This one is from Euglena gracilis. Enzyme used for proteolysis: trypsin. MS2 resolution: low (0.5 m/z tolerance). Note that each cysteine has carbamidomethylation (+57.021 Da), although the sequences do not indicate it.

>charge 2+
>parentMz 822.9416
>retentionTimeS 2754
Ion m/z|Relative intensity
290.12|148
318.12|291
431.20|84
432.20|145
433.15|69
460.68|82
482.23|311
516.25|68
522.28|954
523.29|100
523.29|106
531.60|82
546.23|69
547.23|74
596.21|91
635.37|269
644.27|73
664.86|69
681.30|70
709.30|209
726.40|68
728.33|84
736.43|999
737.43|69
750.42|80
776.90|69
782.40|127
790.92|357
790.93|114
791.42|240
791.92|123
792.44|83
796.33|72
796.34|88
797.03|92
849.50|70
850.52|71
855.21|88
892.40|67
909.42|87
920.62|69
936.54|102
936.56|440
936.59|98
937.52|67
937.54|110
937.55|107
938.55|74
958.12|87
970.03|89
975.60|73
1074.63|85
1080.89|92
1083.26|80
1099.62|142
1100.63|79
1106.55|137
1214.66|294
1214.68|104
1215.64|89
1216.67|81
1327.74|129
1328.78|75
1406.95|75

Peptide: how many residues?
Peptide length = 14 residues.

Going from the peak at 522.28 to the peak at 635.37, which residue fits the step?
Gap 113.09: leucine or isoleucine (L/I), residue mass 113.08.

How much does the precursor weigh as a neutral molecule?
Neutral mass: 1643.869 Da; formula: (m/z − 1.00728) × 2.

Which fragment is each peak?
| m/z | ion |
|---|---|
| 522.28 | y4 |
| 635.37 | y5 +L |
| 736.43 | y6 +T |
| 849.50 | y7 +I |
| 936.56 | y8 +S |
| 1099.62 | y9 +Y |
| 1214.66 | y10 +D |
| 1327.74 | y11 +I |
| 664.86 | y11++ |
| 318.12 | b3 +M[+15.9949]GL |
| 431.20 | b4 +I |
| 546.23 | b5 +D |
| 709.30 | b6 +Y |
| 796.34 | b7 +S |
| 909.42 | b8 +I |
| 892.40 | b8-NH3 |
| 290.12 | a3 |
| 681.30 | a6 |
| 523.29 | y4 13C |
| 737.43 | y6 13C |
| 1100.63 | y9 13C |
| 1328.78 | y11 13C |

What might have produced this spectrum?
M[+15.9949]GLIDYSITLPIHR
Match confidence: 0.99
Other contenders: none

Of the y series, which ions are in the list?
y4, y5, y6, y7, y8, y9, y10 and y11.